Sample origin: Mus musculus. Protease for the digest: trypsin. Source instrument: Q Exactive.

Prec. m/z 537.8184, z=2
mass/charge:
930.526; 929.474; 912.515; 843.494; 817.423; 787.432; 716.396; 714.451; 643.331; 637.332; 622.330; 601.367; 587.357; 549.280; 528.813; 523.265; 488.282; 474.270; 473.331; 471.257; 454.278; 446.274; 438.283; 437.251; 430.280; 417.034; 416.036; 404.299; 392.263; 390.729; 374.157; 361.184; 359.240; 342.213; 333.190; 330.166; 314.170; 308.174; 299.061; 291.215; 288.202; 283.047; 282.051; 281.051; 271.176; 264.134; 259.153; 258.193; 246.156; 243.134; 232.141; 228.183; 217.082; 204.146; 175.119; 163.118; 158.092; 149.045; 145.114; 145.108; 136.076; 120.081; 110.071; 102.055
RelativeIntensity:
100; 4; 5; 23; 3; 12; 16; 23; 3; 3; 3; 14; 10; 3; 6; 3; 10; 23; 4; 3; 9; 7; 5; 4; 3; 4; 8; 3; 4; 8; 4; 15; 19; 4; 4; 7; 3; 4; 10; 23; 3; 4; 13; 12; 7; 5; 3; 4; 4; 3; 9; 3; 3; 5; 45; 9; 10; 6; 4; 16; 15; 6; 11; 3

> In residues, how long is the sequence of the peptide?
It has 8 residues.

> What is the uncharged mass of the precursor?
Result 1073.622 Da; calc: (m/z − 1.00728) × 2.

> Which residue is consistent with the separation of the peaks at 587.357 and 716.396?
Difference 129.039, in line with glutamate (E) (residue mass 129.043).

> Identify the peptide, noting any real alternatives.
[+144.1021]-SELIEAIR, secure

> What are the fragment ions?
imm(E)	102.055
cleaved tag	145.108
y1-NH3+	158.092
y1+	175.119
a1+	204.146
b1+	232.141
internal EL	243.134
y2-NH3+	271.176
y2+	288.202
internal IEA	314.170
a2+	333.190
y3-NH3+	342.213
y3+	359.240
b2+	361.184
a3+	446.274
y4-NH3+	471.257
b3+	474.270
y4+	488.282
parent-H2O++	528.813
b4+	587.357
y5+	601.367
y6+	714.451
b5+	716.396
b6+	787.432
y7+	843.494

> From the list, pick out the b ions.
b1, b2, b3, b4, b5 and b6.

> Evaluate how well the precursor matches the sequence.
The calculated value is m/z 537.8174, and the resulting error is +1.8 ppm.